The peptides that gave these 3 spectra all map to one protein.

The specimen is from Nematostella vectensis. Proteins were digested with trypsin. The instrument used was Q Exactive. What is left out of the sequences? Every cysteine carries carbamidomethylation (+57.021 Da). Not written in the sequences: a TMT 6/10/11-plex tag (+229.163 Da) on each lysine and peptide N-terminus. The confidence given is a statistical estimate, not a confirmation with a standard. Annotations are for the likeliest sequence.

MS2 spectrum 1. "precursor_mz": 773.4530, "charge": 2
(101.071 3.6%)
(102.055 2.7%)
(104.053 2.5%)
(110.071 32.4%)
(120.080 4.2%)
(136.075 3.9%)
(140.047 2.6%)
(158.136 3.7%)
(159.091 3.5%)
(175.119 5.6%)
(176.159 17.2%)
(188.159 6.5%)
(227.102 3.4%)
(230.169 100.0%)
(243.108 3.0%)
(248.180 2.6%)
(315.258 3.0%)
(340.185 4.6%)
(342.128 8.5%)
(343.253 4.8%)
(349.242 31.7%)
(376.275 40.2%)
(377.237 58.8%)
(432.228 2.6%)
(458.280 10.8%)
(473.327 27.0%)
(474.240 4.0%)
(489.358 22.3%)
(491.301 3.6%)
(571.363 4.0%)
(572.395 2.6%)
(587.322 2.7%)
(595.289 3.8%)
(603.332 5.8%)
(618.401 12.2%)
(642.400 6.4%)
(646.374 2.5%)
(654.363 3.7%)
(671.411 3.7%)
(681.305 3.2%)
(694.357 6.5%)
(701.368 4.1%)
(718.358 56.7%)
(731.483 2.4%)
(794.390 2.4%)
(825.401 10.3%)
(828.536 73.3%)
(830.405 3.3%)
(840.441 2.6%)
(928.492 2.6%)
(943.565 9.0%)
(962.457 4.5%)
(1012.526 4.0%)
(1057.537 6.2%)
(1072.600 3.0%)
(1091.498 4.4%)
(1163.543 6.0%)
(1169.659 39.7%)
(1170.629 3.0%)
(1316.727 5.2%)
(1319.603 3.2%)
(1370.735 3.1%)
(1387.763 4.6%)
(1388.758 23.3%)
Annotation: 376.275 -> y1, 489.358 -> y2, 618.401 -> y3, 731.483 -> y4, 828.536 -> y5, 943.565 -> y6, 1072.600 -> y7, 1169.659 -> y8, 377.237 -> b1, 603.332 -> b3, 718.358 -> b4, 928.492 -> b6, 1057.537 -> b7, 1170.629 -> b8, 349.242 -> a1, 227.102 -> internal-PE, 340.185 -> internal-PLE, 342.128 -> internal-PED, 681.305 -> internal-PEDPLE, 102.055 -> immonium E, 120.080 -> immonium F, 230.169 -> intact tag
What it could be: {"FPEDPLELK": "very high, 99%"}

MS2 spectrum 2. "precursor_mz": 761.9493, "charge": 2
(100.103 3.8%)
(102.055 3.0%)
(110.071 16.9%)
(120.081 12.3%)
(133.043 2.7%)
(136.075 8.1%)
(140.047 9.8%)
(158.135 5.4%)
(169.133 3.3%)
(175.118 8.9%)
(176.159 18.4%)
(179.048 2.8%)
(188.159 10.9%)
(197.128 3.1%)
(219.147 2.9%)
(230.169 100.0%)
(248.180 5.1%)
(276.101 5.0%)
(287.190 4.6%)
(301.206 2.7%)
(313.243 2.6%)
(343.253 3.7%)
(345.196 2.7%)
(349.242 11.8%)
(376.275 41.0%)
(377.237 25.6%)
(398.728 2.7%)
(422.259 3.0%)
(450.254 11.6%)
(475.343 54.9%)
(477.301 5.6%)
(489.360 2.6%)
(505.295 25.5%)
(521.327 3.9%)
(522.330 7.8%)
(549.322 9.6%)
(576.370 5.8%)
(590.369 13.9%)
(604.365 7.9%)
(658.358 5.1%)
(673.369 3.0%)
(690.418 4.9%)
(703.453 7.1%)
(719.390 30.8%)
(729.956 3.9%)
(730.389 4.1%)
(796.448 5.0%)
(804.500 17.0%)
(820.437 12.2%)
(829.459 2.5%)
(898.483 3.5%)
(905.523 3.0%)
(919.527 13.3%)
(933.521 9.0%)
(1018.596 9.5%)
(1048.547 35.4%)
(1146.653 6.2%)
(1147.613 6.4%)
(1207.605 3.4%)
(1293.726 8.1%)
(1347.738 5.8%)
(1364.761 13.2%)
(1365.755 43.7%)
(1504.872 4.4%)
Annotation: 376.275 -> y1, 475.343 -> y2, 590.369 -> y3, 703.453 -> y4, 804.500 -> y5, 919.527 -> y6, 1018.596 -> y7, 1146.653 -> y8, 377.237 -> b1, 505.295 -> b2, 604.365 -> b3, 719.390 -> b4, 820.437 -> b5, 933.521 -> b6, 1048.547 -> b7, 1147.613 -> b8, 349.242 -> a1, 477.301 -> a2, 576.370 -> a3, 905.523 -> a6, 120.081 -> immonium F, 230.169 -> intact tag
What it could be: {"FQVDTIDVK": "very high, 99%"}

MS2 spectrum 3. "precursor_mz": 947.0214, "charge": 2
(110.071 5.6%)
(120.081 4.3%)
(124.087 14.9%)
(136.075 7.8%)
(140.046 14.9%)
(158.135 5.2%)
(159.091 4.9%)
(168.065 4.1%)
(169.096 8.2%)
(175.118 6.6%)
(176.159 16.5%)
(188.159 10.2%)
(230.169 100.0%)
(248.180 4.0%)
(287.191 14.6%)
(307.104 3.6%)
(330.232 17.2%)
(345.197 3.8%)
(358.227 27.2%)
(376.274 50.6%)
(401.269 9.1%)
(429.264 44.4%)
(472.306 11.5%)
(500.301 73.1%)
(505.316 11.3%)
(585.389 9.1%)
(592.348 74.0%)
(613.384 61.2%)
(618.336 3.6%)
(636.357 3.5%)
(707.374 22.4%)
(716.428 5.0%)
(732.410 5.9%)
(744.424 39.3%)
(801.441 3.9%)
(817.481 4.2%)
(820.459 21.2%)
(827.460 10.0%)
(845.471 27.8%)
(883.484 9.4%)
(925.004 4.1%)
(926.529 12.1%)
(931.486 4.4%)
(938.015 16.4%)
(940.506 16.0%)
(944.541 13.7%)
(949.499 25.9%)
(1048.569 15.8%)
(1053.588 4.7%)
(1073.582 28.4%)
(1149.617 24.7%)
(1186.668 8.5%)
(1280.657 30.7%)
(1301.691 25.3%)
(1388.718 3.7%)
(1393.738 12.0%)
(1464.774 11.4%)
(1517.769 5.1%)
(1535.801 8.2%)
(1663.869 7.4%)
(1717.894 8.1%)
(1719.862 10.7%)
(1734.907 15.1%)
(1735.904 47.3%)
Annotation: 376.274 -> y1, 505.316 -> y2, 592.348 -> y3, 707.374 -> y4, 820.459 -> y5, 949.499 -> y6, 1048.569 -> y7, 1149.617 -> y8, 1280.657 -> y9, 1393.738 -> y10, 1464.774 -> y11, 1535.801 -> y12, 287.191 -> b1, 358.227 -> b2, 429.264 -> b3, 500.301 -> b4, 613.384 -> b5, 744.424 -> b6, 845.471 -> b7, 944.541 -> b8, 1073.582 -> b9, 1186.668 -> b10, 1301.691 -> b11, 1388.718 -> b12, 1517.769 -> b13, 931.486 -> y6-H2O, 827.460 -> b7-H2O, 926.529 -> b8-H2O, 330.232 -> a2, 401.269 -> a3, 472.306 -> a4, 585.389 -> a5, 716.428 -> a6, 817.481 -> a7, 938.015 -> prec-H2O^2+, 230.169 -> intact tag
What it could be: {"GAAALMTVEIDSEK": "very high, 99%"}

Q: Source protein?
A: Gelsolin-like domain-containing protein (NEMVEDRAFT_v1g221469, A7T2N1).

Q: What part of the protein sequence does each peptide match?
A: FQVDTIDVK (385-393), GAAALMTVEIDSEK (466-479), FPEDPLELK (547-555).

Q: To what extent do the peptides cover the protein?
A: The covered part amounts to 32 of 679 residues (5%).